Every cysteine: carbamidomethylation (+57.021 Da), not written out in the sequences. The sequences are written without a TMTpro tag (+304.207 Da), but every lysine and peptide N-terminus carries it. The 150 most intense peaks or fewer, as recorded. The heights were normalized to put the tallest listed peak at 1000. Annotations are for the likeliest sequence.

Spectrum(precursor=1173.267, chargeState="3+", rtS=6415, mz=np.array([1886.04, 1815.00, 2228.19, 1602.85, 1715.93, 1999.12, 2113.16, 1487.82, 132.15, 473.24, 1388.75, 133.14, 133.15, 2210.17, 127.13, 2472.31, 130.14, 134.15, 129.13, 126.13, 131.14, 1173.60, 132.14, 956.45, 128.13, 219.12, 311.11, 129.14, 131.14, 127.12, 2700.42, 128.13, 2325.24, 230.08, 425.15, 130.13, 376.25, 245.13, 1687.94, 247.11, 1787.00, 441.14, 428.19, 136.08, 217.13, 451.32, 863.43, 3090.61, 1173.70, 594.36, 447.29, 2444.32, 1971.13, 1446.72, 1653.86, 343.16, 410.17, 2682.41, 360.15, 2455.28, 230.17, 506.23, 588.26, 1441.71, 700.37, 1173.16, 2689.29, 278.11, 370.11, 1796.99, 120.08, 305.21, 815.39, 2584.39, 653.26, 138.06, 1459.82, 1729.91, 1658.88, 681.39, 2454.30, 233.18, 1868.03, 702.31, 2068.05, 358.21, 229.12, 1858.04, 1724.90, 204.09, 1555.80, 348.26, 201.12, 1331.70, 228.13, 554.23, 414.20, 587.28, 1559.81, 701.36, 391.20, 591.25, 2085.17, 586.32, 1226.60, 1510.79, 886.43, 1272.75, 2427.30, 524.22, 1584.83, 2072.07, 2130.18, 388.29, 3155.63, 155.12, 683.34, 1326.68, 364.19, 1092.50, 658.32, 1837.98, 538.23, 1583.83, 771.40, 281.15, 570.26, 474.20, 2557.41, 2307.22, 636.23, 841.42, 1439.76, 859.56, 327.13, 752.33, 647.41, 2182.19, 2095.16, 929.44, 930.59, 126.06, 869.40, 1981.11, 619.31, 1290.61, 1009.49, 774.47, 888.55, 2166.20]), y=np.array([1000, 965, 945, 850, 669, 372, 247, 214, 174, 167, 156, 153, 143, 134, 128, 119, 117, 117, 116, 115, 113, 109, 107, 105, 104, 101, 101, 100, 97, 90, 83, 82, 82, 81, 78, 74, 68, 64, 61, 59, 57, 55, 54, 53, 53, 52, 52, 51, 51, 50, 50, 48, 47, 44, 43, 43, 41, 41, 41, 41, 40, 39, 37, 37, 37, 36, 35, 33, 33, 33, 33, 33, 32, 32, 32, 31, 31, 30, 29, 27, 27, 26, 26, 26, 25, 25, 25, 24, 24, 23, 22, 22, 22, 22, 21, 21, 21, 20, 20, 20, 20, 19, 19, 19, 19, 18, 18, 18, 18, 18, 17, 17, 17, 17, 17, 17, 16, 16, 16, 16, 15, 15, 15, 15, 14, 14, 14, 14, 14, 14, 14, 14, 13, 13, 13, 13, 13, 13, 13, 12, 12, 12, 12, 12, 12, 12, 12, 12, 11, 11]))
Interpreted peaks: 281.15 = y2, 428.19 = y3, 591.25 = y4, 1290.61 = y10, 376.25 = b1, 447.29 = b2, 594.36 = b3, 681.39 = b4, 841.42 = b5, 956.45 = b6, 1388.75 = b7, 1487.82 = b8, 1602.85 = b9, 1715.93 = b10, 1815.00 = b11, 1886.04 = b12, 1999.12 = b13, 2113.16 = b14, 2228.19 = b15, 2325.24 = b16, 2472.31 = b17, 2700.42 = b19, 3090.61 = b22, 364.19 = y3-CH4SO, 410.17 = y3-H2O, 869.40 = y7-CH4SO, 1226.60 = y10-CH4SO, 1584.83 = b9-H2O, 1796.99 = b11-H2O, 1868.03 = b12-H2O, 1981.11 = b13-H2O, 2095.16 = b14-H2O, 2210.17 = b15-H2O, 2307.22 = b16-H2O, 2454.30 = b17-H2O, 2682.41 = b19-H2O, 348.26 = a1, 1459.82 = a8, 1687.94 = a10, 1787.00 = a11, 1858.04 = a12, 1971.13 = a13, 2085.17 = a14, 2444.32 = a17, 201.12 = internal DI-CO, 217.13 = internal PF-CO, 219.12 = internal M(+15.99)V-CO, 228.13 = internal IN, 229.12 = internal DI, 245.13 = internal PF, 247.11 = internal M(+15.99)V, 278.11 = internal NY, 311.11 = internal YM(+15.99), 327.13 = internal NDP, 343.16 = internal IND, 358.21 = internal PFI, 360.15 = internal DPF, 391.20 = internal LNY, 414.20 = internal AIND, 425.15 = internal NYM(+15.99), 473.24 = internal DPFI, 474.20 = internal NDPF, 506.23 = internal DLNY, 524.22 = internal NYM(+15.99)V, 538.23 = internal LNYM(+15.99), 586.32 = internal PFIDL, 647.41 = internal DKV, 700.37 = internal PFIDLN, 120.08 = imm F, 136.08 = imm Y, 305.21 = intact tag, 126.13 = reporter, 127.12 = reporter, 127.13 = reporter, 128.13 = reporter, 128.13 = reporter, 129.13 = reporter, 129.14 = reporter, 130.13 = reporter, 130.14 = reporter, 131.14 = reporter, 131.14 = reporter, 132.14 = reporter, 132.15 = reporter, 133.14 = reporter, 133.15 = reporter, 134.15 = reporter, 2455.28 = b17-H2O M+1
Sequence: AAFSCDKVDIVAINDPFIDLNYM(+15.99)VY (prob. 99%)
Chemical formula: C148[13C]14H247N31[15N]4O47S2
Theoretical neutral mass: 3516.7806 Da
Share of listed intensity explained: 86%
Backbone bonds with an ion: 21 of 24
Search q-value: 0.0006
Observed mass: 3516.779 Da
Peptide ends: one end was not made by the enzyme

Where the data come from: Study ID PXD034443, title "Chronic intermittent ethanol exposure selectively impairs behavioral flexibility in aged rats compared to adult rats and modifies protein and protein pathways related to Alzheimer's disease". The sample was prepared from Rattus norvegicus. The sample: material: hippocampus; time: young adult (8 weeks old at start); tmt mix: ethanol gavage and water gavage rats; fraction: 3. Peptides were generated by digestion with trypsin. Measurements were performed with Q Exactive HF as the instrument.